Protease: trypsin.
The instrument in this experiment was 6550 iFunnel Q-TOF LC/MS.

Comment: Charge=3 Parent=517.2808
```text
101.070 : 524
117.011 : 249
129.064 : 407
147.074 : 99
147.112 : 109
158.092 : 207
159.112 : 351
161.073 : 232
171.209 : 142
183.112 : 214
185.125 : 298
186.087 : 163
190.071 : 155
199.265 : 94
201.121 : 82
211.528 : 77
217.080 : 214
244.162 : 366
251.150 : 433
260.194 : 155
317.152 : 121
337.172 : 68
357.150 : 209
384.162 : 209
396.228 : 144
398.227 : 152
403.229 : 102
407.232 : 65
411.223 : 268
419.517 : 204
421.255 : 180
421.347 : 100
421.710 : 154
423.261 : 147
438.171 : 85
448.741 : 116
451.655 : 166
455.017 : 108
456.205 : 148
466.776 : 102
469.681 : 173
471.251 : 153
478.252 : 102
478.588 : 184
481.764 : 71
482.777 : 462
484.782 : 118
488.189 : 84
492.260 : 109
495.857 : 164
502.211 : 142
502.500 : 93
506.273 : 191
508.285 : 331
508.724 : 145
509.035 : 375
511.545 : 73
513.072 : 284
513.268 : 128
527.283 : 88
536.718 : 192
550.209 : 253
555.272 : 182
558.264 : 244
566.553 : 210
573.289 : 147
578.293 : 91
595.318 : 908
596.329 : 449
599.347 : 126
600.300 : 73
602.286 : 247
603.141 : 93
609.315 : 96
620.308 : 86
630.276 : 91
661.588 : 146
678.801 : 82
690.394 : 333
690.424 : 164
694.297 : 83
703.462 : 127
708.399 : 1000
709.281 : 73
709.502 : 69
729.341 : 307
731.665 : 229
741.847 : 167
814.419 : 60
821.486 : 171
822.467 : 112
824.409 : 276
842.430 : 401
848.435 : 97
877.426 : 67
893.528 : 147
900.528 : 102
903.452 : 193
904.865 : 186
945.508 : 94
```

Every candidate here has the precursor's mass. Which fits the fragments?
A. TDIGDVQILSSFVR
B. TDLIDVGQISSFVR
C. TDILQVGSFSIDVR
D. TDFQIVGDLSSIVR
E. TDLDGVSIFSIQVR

A, sequence TDIGDVQILSSFVR. b and y ions matched to peaks: 9 for A, 6 for B, 2 for C, 1 for D and 2 for E.

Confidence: 0.99
Identified fragments: {"421.255": "y3", "508.285": "y4", "595.318": "y5", "708.399": "y6", "821.486": "y7", "217.080": "b2", "502.211": "b5", "729.341": "b7", "842.430": "b8", "158.092": "y1-NH3", "578.293": "y5-NH3", "690.394": "y6-H2O", "824.409": "b8-H2O", "101.070": "Q immonium"}